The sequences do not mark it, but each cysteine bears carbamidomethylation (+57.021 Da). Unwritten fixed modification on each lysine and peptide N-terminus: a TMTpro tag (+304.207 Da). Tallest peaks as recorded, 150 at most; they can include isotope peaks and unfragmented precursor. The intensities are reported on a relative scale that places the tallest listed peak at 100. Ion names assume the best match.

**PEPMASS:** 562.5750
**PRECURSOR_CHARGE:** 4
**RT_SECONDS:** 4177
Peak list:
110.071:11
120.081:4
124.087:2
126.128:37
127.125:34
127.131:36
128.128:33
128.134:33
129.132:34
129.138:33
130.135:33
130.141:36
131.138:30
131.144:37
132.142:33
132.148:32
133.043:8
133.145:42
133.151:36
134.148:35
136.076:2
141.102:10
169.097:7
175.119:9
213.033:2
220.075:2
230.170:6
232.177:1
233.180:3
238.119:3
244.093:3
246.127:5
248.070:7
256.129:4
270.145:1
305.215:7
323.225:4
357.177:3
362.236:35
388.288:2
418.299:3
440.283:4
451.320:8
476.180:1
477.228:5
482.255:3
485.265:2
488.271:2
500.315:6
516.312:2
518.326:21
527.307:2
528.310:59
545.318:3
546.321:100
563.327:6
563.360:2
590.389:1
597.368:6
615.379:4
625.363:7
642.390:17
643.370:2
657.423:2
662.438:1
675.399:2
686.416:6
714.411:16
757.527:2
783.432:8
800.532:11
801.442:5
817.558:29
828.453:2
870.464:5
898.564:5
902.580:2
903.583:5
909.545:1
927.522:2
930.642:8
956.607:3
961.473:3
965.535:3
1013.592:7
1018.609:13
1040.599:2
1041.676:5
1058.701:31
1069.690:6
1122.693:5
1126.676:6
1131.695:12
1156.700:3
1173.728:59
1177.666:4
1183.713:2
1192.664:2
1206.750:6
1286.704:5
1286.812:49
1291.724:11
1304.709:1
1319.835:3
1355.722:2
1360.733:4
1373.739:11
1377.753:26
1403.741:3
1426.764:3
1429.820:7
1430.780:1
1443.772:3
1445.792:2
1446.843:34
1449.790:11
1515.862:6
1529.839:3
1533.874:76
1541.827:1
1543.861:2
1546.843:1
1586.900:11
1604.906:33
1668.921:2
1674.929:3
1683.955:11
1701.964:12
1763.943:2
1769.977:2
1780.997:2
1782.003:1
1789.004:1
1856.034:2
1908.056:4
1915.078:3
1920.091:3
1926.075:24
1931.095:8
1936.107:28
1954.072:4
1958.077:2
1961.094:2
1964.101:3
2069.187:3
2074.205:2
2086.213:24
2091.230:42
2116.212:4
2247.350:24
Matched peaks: y1 +R (175.119), y4 +PIK (817.558), y5 +L (930.642), y6 +Q (1058.701), y7 +D (1173.728), y8 +I (1286.812), y9 +C (1446.843), y10 +S (1533.874), y11 +A (1604.906), y12 +P (1701.964), y13 +S (1789.004), b1 +G (362.236), b3 +PS (546.321), b4 +P (643.370), b5 +A (714.411), b6 +S (801.442), b7 +C (961.473), y2-NH3 (590.389), y4-NH3 (800.532), y6-NH3 (1041.676), y7-NH3 (1156.700), y9-NH3 (1429.820), y10-H2O (1515.862), y11-H2O (1586.900), y12-H2O (1683.955), b3-H2O (528.310), b4-H2O (625.363), b6-H2O (783.432), a3 (518.326), a4 (615.379), a5 (686.416), PA-CO internal (141.102), PA internal (169.097), SC-CO internal (220.075), SPA-H2O internal (238.119), DQ internal (244.093), SC internal (248.070), SPA internal (256.129), IDQ internal (357.177), SCID internal (476.180), C(cam) immonium (133.043), intact tag (305.215), tag reporter (126.128), tag reporter (127.125), tag reporter (127.131), tag reporter (128.128), tag reporter (128.134), tag reporter (129.132), tag reporter (129.138), tag reporter (130.135), tag reporter (130.141), tag reporter (131.138), tag reporter (131.144), tag reporter (132.142), tag reporter (132.148), tag reporter (133.145), tag reporter (133.151), tag reporter (134.148)
Suggested sequence: GPSPASCIDQLPIKR
How sure: confident, 99%
Modifications: only the fixed ones
Molecular formula: C86[13C]14H169N23[15N]4O28S
Mass error: +0.3 ppm
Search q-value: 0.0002
Residues whose order the peaks leave open: P12-K14

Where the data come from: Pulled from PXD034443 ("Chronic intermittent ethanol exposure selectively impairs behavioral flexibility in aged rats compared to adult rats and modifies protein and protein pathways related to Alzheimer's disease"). The sample analysed here came from Rattus norvegicus. Conditions of this sample: material: hippocampus; time: young adult (8 weeks old at start); tmt mix: ethanol gavage and water gavage rats; fraction: 9. Digest: trypsin. Acquisition instrument: Q Exactive HF.